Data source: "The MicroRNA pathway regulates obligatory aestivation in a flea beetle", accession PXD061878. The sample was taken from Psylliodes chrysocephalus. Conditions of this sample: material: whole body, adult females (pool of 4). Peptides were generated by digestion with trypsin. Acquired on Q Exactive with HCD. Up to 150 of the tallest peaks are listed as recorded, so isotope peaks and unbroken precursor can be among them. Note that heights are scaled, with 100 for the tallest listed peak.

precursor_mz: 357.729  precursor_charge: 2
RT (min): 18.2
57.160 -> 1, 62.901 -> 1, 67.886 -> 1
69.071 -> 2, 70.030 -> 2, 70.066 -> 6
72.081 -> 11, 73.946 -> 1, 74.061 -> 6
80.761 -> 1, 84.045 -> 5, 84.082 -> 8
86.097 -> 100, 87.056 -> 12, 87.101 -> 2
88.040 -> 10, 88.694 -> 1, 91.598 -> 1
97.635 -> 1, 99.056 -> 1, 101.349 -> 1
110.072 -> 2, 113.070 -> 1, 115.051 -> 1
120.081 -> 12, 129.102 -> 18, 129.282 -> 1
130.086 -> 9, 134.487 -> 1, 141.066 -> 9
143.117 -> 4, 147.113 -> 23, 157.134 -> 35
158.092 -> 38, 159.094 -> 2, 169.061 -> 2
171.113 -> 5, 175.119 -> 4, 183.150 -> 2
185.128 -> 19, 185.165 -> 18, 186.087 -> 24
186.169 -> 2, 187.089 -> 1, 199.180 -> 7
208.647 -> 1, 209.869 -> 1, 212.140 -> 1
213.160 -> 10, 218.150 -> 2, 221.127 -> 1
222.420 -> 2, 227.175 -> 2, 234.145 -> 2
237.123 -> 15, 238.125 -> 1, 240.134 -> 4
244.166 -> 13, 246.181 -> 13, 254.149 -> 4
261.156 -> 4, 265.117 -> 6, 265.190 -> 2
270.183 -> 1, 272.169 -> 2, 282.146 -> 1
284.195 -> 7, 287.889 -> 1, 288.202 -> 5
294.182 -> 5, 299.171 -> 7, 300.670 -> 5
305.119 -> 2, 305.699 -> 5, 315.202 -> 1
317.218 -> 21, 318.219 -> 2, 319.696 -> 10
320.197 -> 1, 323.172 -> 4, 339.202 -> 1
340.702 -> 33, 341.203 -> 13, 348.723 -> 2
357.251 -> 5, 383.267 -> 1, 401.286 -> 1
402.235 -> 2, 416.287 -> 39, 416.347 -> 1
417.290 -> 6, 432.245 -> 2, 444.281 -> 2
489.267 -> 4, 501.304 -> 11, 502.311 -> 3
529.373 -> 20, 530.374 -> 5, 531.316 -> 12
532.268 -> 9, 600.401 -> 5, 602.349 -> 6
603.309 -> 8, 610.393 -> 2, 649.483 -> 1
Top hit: NAIVAVK
Match probability: 0.99
PTMs: none; Calculated mass: 713.4436 Da; Share of listed intensity explained: 61%; Backbone bonds with an ion: 5 of 6; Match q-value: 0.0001; Protein: Myosin light chain kinase, smooth muscle (PSYICH_LOCUS3362, A0A9P0G9M1); Protein's organism: Psylliodes chrysocephalus; Measured neutral mass: 713.443 Da
Peak assignments: y1 at 147.113, y2 at 246.181, y3 at 317.218, y4 at 416.287, y4++ at 208.647, y5 at 529.373, y5++ at 265.190, b2 at 186.087, b3 at 299.171, y1-H2O at 129.102, y1-NH3 at 130.086, b2-NH3 at 169.061, b3-NH3 at 282.146, a1 at 87.056, a2 at 158.092, precursor-H2O++ at 348.723, VA-CO internal at 143.117, AI-CO internal at 157.134, VA internal at 171.113, AI internal at 185.128, IV-CO internal at 185.165, IV internal at 213.160, VAV internal at 270.183, AIV internal at 284.195, IVAV internal at 383.267, immonium V at 72.081, immonium K-NH3 at 84.082, immonium L/I at 86.097, immonium L/I iso1 at 87.101, a2 iso1 at 159.094, IV-CO internal iso1 at 186.169, b2 iso1 at 187.089, y3 iso1 at 318.219, y4 iso1 at 417.290, y5 iso1 at 530.374